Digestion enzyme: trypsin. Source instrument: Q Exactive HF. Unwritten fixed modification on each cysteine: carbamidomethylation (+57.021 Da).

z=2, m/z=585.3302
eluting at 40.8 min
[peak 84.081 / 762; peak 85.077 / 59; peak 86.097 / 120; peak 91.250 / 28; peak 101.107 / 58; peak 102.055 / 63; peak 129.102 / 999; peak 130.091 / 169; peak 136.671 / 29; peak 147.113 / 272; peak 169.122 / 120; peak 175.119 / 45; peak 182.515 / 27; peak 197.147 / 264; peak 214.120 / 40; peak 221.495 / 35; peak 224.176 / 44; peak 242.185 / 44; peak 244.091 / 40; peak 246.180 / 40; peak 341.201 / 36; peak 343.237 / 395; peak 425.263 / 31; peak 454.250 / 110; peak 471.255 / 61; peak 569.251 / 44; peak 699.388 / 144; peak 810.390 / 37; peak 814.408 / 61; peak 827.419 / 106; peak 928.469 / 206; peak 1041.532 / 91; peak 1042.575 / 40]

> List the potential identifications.
KINDLNEPVK - 0.99

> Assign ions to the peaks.
- y1-H2O, 129.10
- imm(K-NH3), 84.08
- y3, 343.24
- y1, 147.11
- y8, 928.47
- imm(L/I), 86.10
- b7, 827.42
- imm(E), 102.06
- b4, 471.26
- a1, 101.11
- b2-H2O, 224.18
- b2, 242.19
- y2, 246.18
- b7-NH3, 810.39
- y6-H2O(2+), 341.20

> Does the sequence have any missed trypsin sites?
Missed cleavage count: 1; located after K1.